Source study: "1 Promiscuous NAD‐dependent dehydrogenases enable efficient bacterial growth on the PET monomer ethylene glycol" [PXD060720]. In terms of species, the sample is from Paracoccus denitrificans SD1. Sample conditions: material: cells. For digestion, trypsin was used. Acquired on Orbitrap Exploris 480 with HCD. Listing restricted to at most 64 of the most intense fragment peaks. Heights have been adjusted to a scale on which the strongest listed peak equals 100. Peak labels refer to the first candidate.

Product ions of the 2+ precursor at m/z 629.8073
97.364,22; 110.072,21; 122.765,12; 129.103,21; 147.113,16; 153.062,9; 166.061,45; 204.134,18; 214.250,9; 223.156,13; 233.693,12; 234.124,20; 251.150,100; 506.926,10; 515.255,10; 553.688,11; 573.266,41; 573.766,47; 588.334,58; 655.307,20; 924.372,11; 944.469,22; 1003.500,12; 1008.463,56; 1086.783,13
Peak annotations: 147.113 [y1], 204.134 [y2], 588.334 [y6], 1008.463 [y10], 573.266 [y11 2+], 251.150 [b2], 129.103 [y1-H2O], 944.469 [y10-CH4SO], 223.156 [a2], 110.072 [H immonium], 573.766 [y11 2+ iso1]
Peptide matches: {"IHGTM[Oxidation]DPSSIGK": 0.90}
Chemical formula: C52H87N15O19S
Precursor mass error: -1.8 ppm
Explained intensity: 66%
Cleavages seen: 5 of 11
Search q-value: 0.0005
Organism: Paracoccus denitrificans
Precursor neutral mass: 1257.600 Da
Residues the ladder does not order: G3-D6, P7-I10